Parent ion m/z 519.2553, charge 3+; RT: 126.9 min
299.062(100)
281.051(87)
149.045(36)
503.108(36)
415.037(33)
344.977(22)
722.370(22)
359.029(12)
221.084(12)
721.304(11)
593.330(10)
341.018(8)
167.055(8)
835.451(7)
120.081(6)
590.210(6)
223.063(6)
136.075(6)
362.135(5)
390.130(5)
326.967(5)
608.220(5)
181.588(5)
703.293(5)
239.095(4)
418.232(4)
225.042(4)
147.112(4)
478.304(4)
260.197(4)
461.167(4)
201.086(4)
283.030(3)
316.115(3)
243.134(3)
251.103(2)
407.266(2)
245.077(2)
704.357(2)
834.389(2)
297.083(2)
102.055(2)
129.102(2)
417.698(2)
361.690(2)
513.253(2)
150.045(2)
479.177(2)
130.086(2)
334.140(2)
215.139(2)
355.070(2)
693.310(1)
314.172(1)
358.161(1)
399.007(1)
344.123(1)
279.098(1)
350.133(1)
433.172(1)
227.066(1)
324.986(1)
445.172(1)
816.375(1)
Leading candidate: EN[+0.9840]YAELLEDAFLK
Estimated confidence: high
Modified residues: deamidation on N2; Molecular formula: C71H106N14O25; Precursor mass error: -0.8 ppm; Matched intensity: 25%; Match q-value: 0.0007; Protein: Collagen alpha-1(VI) chain (COL6A1, P12109); Protein positions: 791-803; Species: Homo sapiens; Residues whose order the peaks leave open: E1-N2, Y3-A4
Assigned peaks: 102.055 a1 | 120.081 Imm-F | 129.102 y1-H2O | 130.086 y1-NH3 | 136.075 Imm-Y | 147.112 y1 | 227.066 b2-H2O | 245.077 b2 | 260.197 y2 | 314.172 internal AEL | 316.115 internal EDA | 334.140 internal DAF | 350.133 internal N[+0.9840]YA | 358.161 internal LED | 361.690 y6^2+ | 390.130 b3-H2O | 407.266 y3 | 418.232 y7^2+ | 461.167 b4-H2O | 478.304 y4 | 479.177 b4 | 513.253 precursor-H2O^3+ | 590.210 b5-H2O | 593.330 y5 | 608.220 b5 | 693.310 a6 | 703.293 b6-H2O | 704.357 y6-H2O | 721.304 b6 | 722.370 y6 | 816.375 b7-H2O | 834.389 b7 | 835.451 y7

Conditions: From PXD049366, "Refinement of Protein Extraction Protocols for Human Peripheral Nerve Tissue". The sample was obtained from Homo sapiens. Recorded for this sample: material: sural nerve tissue, fresh frozen; extract: RIPA buffer then 8 M urea, Bullet Blender; dose: 10000 µg tissue. The digestion used trypsin. Which instrument and fragmentation? Orbitrap Eclipse and HCD.